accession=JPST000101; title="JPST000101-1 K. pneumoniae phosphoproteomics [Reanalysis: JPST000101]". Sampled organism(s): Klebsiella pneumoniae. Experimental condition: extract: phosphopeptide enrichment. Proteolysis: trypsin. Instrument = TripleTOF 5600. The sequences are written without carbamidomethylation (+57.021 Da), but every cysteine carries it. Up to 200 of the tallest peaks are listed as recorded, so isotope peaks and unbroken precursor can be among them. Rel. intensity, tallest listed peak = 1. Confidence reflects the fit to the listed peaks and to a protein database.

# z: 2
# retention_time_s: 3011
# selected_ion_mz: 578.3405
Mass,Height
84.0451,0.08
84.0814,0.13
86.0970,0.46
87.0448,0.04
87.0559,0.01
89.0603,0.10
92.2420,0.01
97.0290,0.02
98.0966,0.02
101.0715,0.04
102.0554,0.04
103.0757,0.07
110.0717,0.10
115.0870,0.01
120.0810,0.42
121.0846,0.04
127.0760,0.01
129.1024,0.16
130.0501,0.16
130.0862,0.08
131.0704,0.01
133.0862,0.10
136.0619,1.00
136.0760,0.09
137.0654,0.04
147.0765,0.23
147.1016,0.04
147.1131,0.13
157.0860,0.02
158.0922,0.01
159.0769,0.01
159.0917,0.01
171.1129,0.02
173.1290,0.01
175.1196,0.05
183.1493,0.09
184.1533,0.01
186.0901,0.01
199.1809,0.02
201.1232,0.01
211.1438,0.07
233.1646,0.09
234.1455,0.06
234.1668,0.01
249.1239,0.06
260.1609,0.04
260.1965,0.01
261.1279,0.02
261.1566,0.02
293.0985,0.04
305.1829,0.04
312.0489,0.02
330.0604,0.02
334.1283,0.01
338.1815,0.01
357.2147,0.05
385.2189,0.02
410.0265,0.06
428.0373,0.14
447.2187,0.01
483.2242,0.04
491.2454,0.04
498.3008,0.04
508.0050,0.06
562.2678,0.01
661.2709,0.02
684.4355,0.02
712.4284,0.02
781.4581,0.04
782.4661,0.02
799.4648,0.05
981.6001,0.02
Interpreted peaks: 147.08 y1 +Q, 260.16 y2 +L, 357.21 y3 +P, 385.22 b3 +RVE, 498.30 b4 +I, 712.43 b6 +TL, 799.46 b7 +S, 130.05 y1-NH3, 781.46 b7-H2O, 684.44 a6, 84.05 imm(E-H2O), 86.10 imm(L/I), 101.07 imm(Q), 102.06 imm(E), 782.47 b7-H2O iso1
Candidates: {"RVEITLSPLQ": 0.99}
Modifications: none | Chemical formula: C51H90N14O16 | Error: +0.5 ppm | Intensity explained: 25% | Observed mass: 1154.666 Da